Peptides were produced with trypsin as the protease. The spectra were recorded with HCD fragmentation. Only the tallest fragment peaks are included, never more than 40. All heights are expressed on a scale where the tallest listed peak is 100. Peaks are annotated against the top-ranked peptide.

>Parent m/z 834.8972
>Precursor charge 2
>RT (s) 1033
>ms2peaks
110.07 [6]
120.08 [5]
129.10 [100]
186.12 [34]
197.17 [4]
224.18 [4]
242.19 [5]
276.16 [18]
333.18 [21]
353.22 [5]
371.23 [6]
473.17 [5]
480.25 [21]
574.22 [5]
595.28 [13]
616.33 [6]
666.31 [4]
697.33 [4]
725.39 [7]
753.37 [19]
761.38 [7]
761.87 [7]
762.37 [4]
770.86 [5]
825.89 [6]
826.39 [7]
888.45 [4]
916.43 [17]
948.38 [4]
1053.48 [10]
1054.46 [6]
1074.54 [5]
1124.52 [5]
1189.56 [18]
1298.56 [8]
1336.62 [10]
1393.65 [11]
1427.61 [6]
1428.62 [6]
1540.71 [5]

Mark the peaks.
mz,ion
186.12,int(GK)
480.25,y4
333.18,y3
276.16,y2
1189.56,b11
595.28,y5
1393.65,b13
1336.62,b12
1053.48,y9
1298.56,y12
826.39,precursor-NH3^2+
761.38,b14^2+
1428.62,y13 13C
1427.61,y13
616.33,b6
825.89,precursor-H2O^2+
371.23,b3
110.07,H immonium
1124.52,y10
353.22,b3-H2O
1540.71,y14
120.08,F immonium
770.86,y14^2+
1074.54,b10
242.19,b2
697.33,b13^2+
666.31,y6
224.18,b2-H2O

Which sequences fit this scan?
KLESSAHYSADFGKE
Estimated probability: 0.99

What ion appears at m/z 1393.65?
The peak at m/z 1393.65 is assigned to b13, which represents the first 13 residues (KLESSAHYSADFG), charge 1+.

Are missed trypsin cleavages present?
Count: 2. Location: after K1 and K14.